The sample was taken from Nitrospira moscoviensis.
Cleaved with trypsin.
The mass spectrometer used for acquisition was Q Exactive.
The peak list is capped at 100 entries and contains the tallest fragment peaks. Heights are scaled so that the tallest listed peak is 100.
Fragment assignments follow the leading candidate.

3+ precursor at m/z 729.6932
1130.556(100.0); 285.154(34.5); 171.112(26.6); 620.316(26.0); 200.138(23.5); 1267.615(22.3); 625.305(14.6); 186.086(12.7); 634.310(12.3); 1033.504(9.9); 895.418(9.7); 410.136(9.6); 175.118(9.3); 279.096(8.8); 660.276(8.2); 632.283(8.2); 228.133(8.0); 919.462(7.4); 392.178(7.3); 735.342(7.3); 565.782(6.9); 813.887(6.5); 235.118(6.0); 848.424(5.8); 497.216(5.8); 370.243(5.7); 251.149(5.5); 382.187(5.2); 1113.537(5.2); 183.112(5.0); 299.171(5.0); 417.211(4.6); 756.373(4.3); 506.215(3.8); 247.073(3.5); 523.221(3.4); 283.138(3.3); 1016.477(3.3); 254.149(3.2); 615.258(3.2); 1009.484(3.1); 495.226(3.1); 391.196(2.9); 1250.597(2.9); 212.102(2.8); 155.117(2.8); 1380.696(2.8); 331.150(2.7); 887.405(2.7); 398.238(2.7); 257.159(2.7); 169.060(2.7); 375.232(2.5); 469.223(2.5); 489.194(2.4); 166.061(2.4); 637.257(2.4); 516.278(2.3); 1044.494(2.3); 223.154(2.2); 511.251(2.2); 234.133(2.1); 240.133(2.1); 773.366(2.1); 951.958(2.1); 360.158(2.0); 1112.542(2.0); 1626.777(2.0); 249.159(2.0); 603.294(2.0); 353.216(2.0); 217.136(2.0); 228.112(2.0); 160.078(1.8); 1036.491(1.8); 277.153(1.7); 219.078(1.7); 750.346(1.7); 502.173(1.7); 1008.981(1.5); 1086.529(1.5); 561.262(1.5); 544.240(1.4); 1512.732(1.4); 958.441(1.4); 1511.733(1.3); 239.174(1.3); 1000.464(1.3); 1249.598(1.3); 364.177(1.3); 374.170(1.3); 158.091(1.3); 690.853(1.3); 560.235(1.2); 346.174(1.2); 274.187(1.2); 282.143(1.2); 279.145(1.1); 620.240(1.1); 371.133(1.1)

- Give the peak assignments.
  [(175.118, "y1"), (274.187, "y2"), (375.232, "y3"), (620.316, "y5"), (735.342, "y6"), (848.424, "y7"), (919.462, "y8"), (1033.504, "y9"), (1130.556, "y10"), (565.782, "y10^2"), (1267.615, "y11"), (634.310, "y11^2"), (1380.696, "y12"), (690.853, "y12^2"), (1511.733, "y13"), (756.373, "y13^2"), (1626.777, "y14"), (813.887, "y14^2"), (895.418, "y15^2"), (951.958, "y16^2"), (1008.981, "y17^2"), (1044.494, "y18^2"), (171.112, "b2"), (285.154, "b3"), (398.238, "b4"), (158.091, "y1-NH3"), (603.294, "y5-NH3"), (1016.477, "y9-NH3"), (1112.542, "y10-H2O"), (1113.537, "y10-NH3"), (1249.598, "y11-H2O"), (625.305, "y11-H2O^2"), (1000.464, "y17-NH3^2"), (1250.597, "b11-H2O"), (257.159, "a3"), (370.243, "a4"), (186.086, "internal-AN"), (200.138, "internal-NL-CO"), (212.102, "internal-PN"), (219.078, "internal-DM-CO"), (223.154, "internal-IH-CO"), (228.133, "internal-NL"), (235.118, "internal-HP"), (247.073, "internal-DM"), (249.159, "internal-LY-CO"), (251.149, "internal-IH"), (277.153, "internal-LY"), (279.096, "internal-YD"), (283.138, "internal-PNA"), (299.171, "internal-ANL"), (360.158, "internal-DMI"), (382.187, "internal-MIH"), (391.196, "internal-NLY"), (392.178, "internal-LYD"), (410.136, "internal-YDM"), (497.216, "internal-DMIH"), (511.251, "internal-PNALD"), (523.221, "internal-LYDM"), (1009.484, "y17^2 isotope"), (1512.732, "y13 isotope")]

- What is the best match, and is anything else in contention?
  {"VANLYDMIHPNALDNMTVR": "very strong"}

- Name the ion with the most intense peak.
  That's y10 at m/z 1130.556, in other words the last 10 residues (PNALDNMTVR), charge 1+.